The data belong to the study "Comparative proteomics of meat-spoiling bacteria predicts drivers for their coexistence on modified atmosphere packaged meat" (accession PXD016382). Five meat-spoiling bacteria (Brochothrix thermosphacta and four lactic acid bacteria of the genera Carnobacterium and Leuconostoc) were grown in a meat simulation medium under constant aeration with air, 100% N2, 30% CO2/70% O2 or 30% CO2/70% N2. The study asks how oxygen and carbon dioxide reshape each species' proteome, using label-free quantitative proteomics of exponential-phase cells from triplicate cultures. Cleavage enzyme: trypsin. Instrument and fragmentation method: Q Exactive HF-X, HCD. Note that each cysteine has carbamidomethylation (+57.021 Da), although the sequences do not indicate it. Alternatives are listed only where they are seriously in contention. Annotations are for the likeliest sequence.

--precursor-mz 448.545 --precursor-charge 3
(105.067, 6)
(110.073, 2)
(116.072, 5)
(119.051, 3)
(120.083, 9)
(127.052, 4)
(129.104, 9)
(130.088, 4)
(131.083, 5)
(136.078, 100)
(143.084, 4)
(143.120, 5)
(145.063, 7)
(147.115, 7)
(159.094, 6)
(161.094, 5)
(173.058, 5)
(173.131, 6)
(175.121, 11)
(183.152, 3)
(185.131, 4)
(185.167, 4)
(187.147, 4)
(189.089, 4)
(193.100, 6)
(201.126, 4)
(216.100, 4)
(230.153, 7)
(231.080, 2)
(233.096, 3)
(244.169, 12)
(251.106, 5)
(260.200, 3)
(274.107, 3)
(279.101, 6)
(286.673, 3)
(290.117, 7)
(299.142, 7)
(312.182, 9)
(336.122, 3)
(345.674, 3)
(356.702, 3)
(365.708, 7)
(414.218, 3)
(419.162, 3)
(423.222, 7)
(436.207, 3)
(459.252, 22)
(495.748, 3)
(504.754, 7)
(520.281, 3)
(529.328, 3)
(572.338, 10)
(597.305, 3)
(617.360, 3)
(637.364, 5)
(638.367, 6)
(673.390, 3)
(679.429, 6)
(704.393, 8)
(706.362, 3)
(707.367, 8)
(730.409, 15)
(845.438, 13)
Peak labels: y1 +R = 175.12, y2 +H = 312.18, y3 +F = 459.25, y4 +I = 572.34, y4++ = 286.67, y5 +T = 673.39, y6 +G = 730.41, y6++ = 365.71, y7 +D = 845.44, y7++ = 423.22, y8++ +Y = 504.75, b2 +DG = 173.06, b3 +Y = 336.12, y6-H2O++ = 356.70, y7-H2O++ = 414.22, y8-H2O++ = 495.75, a2 = 145.06, internal YD-CO = 251.11, internal DGT = 274.11, internal YD = 279.10, imm. H = 110.07, imm. F = 120.08, imm. Y = 136.08
Candidate: DGYYDGTIFHR (prob. 99%)
Modified residues: none
Backbone bonds with an ion: 9 of 10
Source protein: Peptidyl-prolyl cis-trans isomerase (RAK27_05850, A0AAW9JU83)
Species: Carnobacterium maltaromaticum
Order not shown by the fragments: D1-G2